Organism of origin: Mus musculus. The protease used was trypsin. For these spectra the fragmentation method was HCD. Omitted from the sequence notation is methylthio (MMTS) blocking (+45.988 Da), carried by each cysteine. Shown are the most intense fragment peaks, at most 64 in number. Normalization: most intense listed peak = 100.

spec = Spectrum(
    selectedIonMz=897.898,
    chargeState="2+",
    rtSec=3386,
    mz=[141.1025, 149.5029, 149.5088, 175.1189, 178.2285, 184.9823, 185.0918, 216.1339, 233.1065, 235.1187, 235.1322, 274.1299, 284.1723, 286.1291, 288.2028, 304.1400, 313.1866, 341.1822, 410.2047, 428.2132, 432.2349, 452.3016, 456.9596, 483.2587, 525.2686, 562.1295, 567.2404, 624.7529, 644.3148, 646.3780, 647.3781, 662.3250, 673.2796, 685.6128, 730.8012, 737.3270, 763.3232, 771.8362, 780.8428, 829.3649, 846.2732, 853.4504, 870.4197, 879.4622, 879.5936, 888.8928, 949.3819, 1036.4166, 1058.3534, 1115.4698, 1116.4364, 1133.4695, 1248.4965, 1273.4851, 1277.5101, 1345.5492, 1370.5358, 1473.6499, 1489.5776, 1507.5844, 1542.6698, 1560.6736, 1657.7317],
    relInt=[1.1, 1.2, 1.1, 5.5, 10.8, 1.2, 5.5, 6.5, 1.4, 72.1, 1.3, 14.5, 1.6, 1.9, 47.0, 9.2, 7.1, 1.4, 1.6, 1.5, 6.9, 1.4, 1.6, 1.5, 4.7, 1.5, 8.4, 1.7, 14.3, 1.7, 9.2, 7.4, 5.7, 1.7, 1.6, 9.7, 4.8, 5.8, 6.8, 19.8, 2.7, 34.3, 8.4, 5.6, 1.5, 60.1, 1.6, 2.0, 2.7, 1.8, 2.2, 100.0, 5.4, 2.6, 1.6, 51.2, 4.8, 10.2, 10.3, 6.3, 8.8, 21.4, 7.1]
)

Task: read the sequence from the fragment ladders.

The 2+ precursor at m/z 897.898 corresponds to a neutral mass of 1793.781 Da.

The y-ion series, read from the C-terminus, with a start of 19.018 (water plus a proton):
y1 175.1189: +156.1011 = R
y2 288.2028: +113.0839 = L/I
y? 763.3232: +475.1204 = an open gap
y? 949.3819: +186.0587 = possibly A + D, or E + G (order not shown)
y? 1036.4166: +87.0347 = S
y? 1133.4695: +97.0529 = P
y? 1248.4965: +115.0270 = D
y? 1345.5492: +97.0527 = P
y? 1473.6499: +128.1007 = K
y? 1560.6736: +87.0237 = S
y? 1657.7317: +97.0581 = P
Taking the last y ion from MH+ leaves 137.06 = H

b ladder, starting at 1.007 for a proton, read from the N-terminus:
b2 235.1187: +234.1114 = possibly A + Y, or F + S, or H + P (order not shown)
b? 662.3250: +427.2063 = an open gap
b? 1507.5844: +845.2594 = an open gap
Gap between the last b ion and the whole peptide (MH+, less water): 269.19 = possibly L/I + R (order not shown)

Putting the steps together: HPSKPDPS<gap 186.0587><gap 475.1204>LR. This is not a full sequence. L is written for L/I.

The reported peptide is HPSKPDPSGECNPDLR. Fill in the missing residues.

186.0587 = GE (calculated 186.064)
475.1204 = C(mmts)NPD (calculated 475.120)
The whole peptide comes to 1793.783 Da, against 1793.781 measured.

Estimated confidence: 99%
Peak annotations:
m/z 175.1189: y1
m/z 185.0918: int PS
m/z 216.1339: int SK
m/z 235.1187: b2
m/z 288.2028: y2
m/z 304.1400: b3-18
m/z 313.1866: int PSK
m/z 341.1822: int KPD
m/z 428.2132: int SKPD
m/z 432.2349: b4-18
m/z 483.2587: y4-17
m/z 525.2686: int PSKPD
m/z 567.2404: y10^2
m/z 624.7529: y11^2
m/z 644.3148: b6-18
m/z 662.3250: b6
m/z 673.2796: y12^2
m/z 737.3270: y13^2
m/z 763.3232: y6
m/z 771.8362: y14-18^2
m/z 780.8428: y14^2
m/z 829.3649: y15^2
m/z 888.8928: precursor-18^2
m/z 949.3819: y8
m/z 1036.4166: y9
m/z 1115.4698: y10-18
m/z 1116.4364: y10-17
m/z 1133.4695: y10
m/z 1248.4965: y11
m/z 1277.5101: b12-18
m/z 1345.5492: y12
m/z 1473.6499: y13
m/z 1489.5776: b14-18
m/z 1507.5844: b14
m/z 1542.6698: y14-18
m/z 1560.6736: y14
m/z 1657.7317: y15